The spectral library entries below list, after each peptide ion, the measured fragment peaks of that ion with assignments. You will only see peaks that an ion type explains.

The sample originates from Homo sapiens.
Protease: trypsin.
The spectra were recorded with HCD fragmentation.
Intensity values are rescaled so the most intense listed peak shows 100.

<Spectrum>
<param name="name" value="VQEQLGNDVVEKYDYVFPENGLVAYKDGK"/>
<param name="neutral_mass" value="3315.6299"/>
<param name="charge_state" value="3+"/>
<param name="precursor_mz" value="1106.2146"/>
<mz_array>2026.971 1545.740 1545.239 1536.744 1437.732 1417.206 1416.702 1360.160 1290.666 1274.622 1193.621 1064.567 983.474 966.449 950.530 940.446 884.403 809.390 780.432 719.872 719.370 681.356 645.835 610.319 598.319 485.234 447.255 386.166 357.176 319.160 258.107 228.134 211.107 204.134 136.075 129.102 120.081</mz_array>
<intensity_array>9 29 13 15 37 21 11 26 100 8 9 16 9 7 11 7 7 11 15 30 30 26 48 19 18 22 16 8 22 12 15 54 15 13 17 18 16</intensity_array>
<ann>"b17" "y27^2+i" "y27^2" "y27-NH3^2" "y13" "y25^2+i" "y25^2" "y24^2" "y12" "y22^2" "y11" "y10" "b9" "b9-NH3" "y9" "b16^2" "b8" "b14^2" "y7" "y13^2+i" "y13^2" "y6" "y12^2" "y5" "b5" "b4" "y4" "internal-QEQ" "b3" "y3" "internal-QE" "b2" "b2-NH3" "y2" "Imm-Y" "y1-H2O" "Imm-F"</ann>
</Spectrum>
Probability: 99%

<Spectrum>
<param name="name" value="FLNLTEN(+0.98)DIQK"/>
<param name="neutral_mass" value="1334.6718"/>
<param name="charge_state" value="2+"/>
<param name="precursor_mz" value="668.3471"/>
<mz_array>1075.527 1058.500 1057.504 961.485 943.465 848.399 747.350 729.340 618.308 600.299 529.260 503.284 472.201 388.256 375.203 275.171 261.159 258.145 257.161 233.165 229.118 228.134 215.139 201.124 200.140 197.128 187.144 147.113 130.086 129.102 120.081 102.055</mz_array>
<intensity_array>31 8 2 16 3 48 17 10 23 2 3 19 2 10 30 9 32 9 7 84 3 17 9 2 21 3 4 16 10 16 100 8</intensity_array>
<ann>"y9" "y9-NH3" "y9-H2O" "y8" "y8-H2O" "y7" "y6" "y6-H2O" "y5" "y5-H2O" "y9-H2O^2" "y4" "internal-N(+0.98)DIQ" "y3" "b3" "y2" "b2" "y2-NH3" "y2-H2O" "a2" "internal-DI" "internal-LN" "internal-LT" "internal-DI-CO" "internal-LN-CO" "internal-LT-H2O" "internal-LT-CO" "y1" "y1-NH3" "y1-H2O" "Imm-F" "Imm-E"</ann>
</Spectrum>
Probability: 99%